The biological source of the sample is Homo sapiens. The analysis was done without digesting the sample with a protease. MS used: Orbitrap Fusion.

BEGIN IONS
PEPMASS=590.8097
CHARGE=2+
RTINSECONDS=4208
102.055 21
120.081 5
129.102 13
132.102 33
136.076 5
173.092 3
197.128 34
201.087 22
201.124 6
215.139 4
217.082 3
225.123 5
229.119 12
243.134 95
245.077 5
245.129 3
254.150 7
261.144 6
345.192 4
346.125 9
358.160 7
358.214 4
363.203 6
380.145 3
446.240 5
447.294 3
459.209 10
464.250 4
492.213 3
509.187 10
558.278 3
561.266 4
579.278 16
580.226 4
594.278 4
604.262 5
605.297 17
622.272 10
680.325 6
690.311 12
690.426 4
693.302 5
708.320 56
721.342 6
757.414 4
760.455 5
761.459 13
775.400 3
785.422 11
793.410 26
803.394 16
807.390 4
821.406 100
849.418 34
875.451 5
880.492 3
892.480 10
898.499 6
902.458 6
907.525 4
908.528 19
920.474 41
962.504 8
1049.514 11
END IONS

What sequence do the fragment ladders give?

Precursor m/z 590.8097, charge 2+, neutral mass 1179.605 Da.

Reading the b ions from the N-terminus, with a proton (1.007) as the start:
b? 363.203: +362.196 = an unassigned stretch
b? 464.250: +101.047 = T
b? 579.278: +115.028 = D
b? 708.320: +129.042 = E
b? 821.406: +113.086 = L/I
b? 920.474: +99.068 = V
b? 1049.514: +129.040 = E
The gap from the last b ion to the whole peptide (MH+, less water) is 113.09, which corresponds to L/I

The steps fix [362.196]TDELVEL, where a mass stands for residues that they leave open. Leu and Ile weigh the same, so both are written L.

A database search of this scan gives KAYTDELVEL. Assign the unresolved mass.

362.196: KAY, 362.195 by calculation
Total: 1179.602 Da calculated, 1179.605 Da from the precursor.

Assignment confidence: high, 99%
Marked peaks: 102.055: imm(E) | 132.102: y1+ | 136.076: imm(Y) | 201.124: int(VE-CO) | 217.082: int(TD) | 229.119: int(VE) | 243.134: y2-H2O+ | 245.077: int(DE) | 261.144: y2+ | 345.192: b3-H2O+ | 346.125: int(TDE) | 358.160: int(DEL) | 363.203: b3+ | 380.145: int(YTD) | 446.240: b4-H2O+ | 459.209: int(TDEL) | 464.250: b4+ | 509.187: int(YTDE) | 561.266: b5-H2O+ | 579.278: b5+ | 680.325: a6+ | 690.311: b6-H2O+ | 708.320: b6+ | 793.410: a7+ | 803.394: b7-H2O+ | 821.406: b7+ | 892.480: a8+ | 902.458: b8-H2O+ | 920.474: b8+ | 1049.514: b9+